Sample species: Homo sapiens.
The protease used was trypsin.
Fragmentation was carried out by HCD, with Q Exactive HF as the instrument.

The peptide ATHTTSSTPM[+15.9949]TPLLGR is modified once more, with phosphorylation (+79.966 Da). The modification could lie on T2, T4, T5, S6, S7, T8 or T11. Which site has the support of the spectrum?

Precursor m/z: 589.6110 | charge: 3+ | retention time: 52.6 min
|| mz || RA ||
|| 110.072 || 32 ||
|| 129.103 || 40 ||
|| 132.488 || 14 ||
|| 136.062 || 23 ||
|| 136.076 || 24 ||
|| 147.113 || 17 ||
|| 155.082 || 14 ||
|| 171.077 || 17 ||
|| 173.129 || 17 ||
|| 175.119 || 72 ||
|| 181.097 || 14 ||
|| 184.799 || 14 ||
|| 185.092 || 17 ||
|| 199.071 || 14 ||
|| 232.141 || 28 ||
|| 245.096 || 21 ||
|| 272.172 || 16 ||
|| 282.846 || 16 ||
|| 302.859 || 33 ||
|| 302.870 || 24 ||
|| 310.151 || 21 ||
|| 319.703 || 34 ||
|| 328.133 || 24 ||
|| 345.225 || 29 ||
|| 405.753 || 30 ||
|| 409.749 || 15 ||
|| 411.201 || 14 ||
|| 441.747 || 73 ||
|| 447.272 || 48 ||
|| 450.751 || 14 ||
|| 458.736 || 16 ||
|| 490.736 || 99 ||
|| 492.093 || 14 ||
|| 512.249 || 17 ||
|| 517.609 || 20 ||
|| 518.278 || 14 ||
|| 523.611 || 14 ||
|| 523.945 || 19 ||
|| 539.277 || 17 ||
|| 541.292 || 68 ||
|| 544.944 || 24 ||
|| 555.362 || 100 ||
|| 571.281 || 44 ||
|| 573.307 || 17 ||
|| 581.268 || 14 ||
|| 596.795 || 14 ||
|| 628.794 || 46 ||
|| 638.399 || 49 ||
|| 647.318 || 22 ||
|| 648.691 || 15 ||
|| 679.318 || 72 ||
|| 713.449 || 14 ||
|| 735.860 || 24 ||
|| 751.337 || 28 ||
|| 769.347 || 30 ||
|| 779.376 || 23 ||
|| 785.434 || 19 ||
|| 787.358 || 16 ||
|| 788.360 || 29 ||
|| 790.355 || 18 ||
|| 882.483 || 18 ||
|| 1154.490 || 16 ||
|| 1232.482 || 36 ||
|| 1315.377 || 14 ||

T11 is the modified position, so the peptide reads ATHTTSSTPM[+15.9949]T[+79.9663]PLLGR. Modification at T11 explains y8^2+ at 490.736 and b8 at 787.358; modification at T8 does not. y8^2+ at 490.736 and b8 at 787.358 will fit T11 but will not fit S7. Ion(s) y8^2+ at 490.736 and b8 at 787.358: match for T11, no match for S6.

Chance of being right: 99%
Annotated peaks: 110.072 = H immonium, 155.082 = b2-H2O, 175.119 = y1, 232.141 = y2, 310.151 = b3, 319.703 = y6-H3PO4^2+, 345.225 = y3, 411.201 = b4, 441.747 = y8-H3PO4^2+, 458.736 = y8-CH4SO^2+, 490.736 = y8^2+, 512.249 = b5, 555.362 = y5, 581.268 = b6-H2O, 638.399 = y6-H3PO4, 769.347 = b8-H2O, 785.434 = y7-H3PO4, 787.358 = b8, 882.483 = y8-H3PO4